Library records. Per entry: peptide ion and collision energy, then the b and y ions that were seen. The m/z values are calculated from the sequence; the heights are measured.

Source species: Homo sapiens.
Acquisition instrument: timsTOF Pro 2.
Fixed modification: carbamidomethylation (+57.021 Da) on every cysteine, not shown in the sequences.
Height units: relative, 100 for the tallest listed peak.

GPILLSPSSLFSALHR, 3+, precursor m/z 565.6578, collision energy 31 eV
- 268.166		48 [b3+]
- 312.178		48 [y2+]
- 381.250		41 [b4+]
- 465.761		60 [y8++]
- 494.334		34 [b5+]
- 496.299		61 [y4+]
- 557.804		100 [y10++]
- 583.331		51 [y5+]
- 601.320		53 [y11++]
- 714.404		55 [y13++]
- 730.399		63 [y6+]
- 843.484		53 [y7+]
- 930.516		60 [y8+]
- 1017.548		20 [y9+]
- 1112.635		58 [b11+]
- 1114.600		36 [y10+]
- 1201.632		23 [y11+]
- 1314.716		66 [y12+]

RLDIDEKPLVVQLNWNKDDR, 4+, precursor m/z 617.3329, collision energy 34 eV
- 290.146		45 [y2+]
- 385.219		32 [b3+]
- 405.173		27 [y3+]
- 417.199		46 [y6++]
- 474.220		30 [y7++]
- 484.264		29 [b8++]
- 498.303		38 [b4+]
- 530.762		38 [y8++]
- 533.268		30 [y4+]
- 590.340		36 [b10++]
- 594.791		45 [y9++]
- 613.330		39 [b5+]
- 639.874		49 [b11++]
- 644.326		36 [y10++]
- 647.311		39 [y5+]
- 693.860		100 [y11++]
- 703.904		44 [b12++]
- 742.373		16 [b6+]
- 750.402		48 [y12++]
- 760.446		10 [b13++]
- 798.928		44 [y13++]
- 833.390		22 [y6+]
- 862.976		31 [y14++]
- 870.468		20 [b7+]
- 927.497		25 [y15++]
- 947.433		69 [y7+]
- 967.521		26 [b8+]
- 967.528		28 [b16++]
- 1060.517		12 [y8+]
- 1080.605		16 [b9+]
- 1188.576		42 [y9+]
- 1287.644		5 [y10+]
- 1386.712		13 [y11+]

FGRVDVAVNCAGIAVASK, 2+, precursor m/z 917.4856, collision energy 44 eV
- 305.182		9 [y3+]
- 361.198		60 [b3+]
- 475.287		38 [y5+]
- 575.294		62 [b5+]
- 588.372		49 [y6+]
- 645.393		31 [y7+]
- 674.362		11 [b6+]
- 716.430		75 [y8+]
- 745.399		76 [b7+]
- 844.468		62 [b8+]
- 958.510		63 [b9+]
- 1089.572		48 [y11+]
- 1246.600		32 [b12+]
- 1259.678		88 [y13+]
- 1430.721		100 [b14+]
- 1529.789		22 [b15+]
- 1600.826		32 [b16+]

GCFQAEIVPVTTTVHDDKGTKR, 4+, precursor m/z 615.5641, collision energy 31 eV
- 352.706		44 [y6++]
- 461.283		34 [y4+]
- 478.749		67 [y8++]
- 493.186		57 [b4+]
- 528.283		60 [y9++]
- 564.224		22 [b5+]
- 578.807		54 [y10++]
- 589.378		45 [y5+]
- 629.331		75 [y11++]
- 679.855		94 [y12++]
- 693.266		67 [b6+]
- 704.405		73 [y6+]
- 729.389		71 [y13++]
- 777.915		100 [y14++]
- 806.350		40 [b7+]
- 819.432		27 [y7+]
- 827.450		60 [y15++]
- 883.992		65 [y16++]
- 905.419		37 [b8+]
- 948.513		62 [y17++]
- 956.491		39 [y8+]
- 984.031		37 [y18++]
- 1055.559		17 [y9+]

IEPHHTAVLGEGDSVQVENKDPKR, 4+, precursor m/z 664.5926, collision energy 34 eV
- 400.267		40 [y3+]
- 443.741		100 [y7++]
- 493.275		59 [y8++]
- 515.294		9 [y4+]
- 606.838		30 [y10++]
- 614.305		5 [b5+]
- 643.389		31 [y5+]
- 736.379		33 [y13++]
- 757.432		34 [y6+]
- 786.389		5 [b7+]
- 829.411		76 [y15++]
- 885.444		60 [b17++]
- 885.458		30 [b8+]
- 885.953		26 [y16++]
- 886.474		26 [y7+]
- 935.487		77 [y17++]
- 985.543		40 [y8+]
- 998.542		20 [b9+]
- 1055.563		11 [b10+]
- 1090.059		50 [y20++]
- 1113.601		33 [y9+]
- 1184.606		36 [b11+]

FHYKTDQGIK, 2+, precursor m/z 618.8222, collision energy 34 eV
- 285.135		63 [b2+]
- 317.218		95 [y3+]
- 445.277		73 [y4+]
- 448.198		36 [b3+]
- 560.304		77 [y5+]
- 661.352		65 [y6+]
- 789.446		71 [y7+]
- 792.367		53 [b6+]
- 952.510		100 [y8+]
- 1090.532		35 [b9+]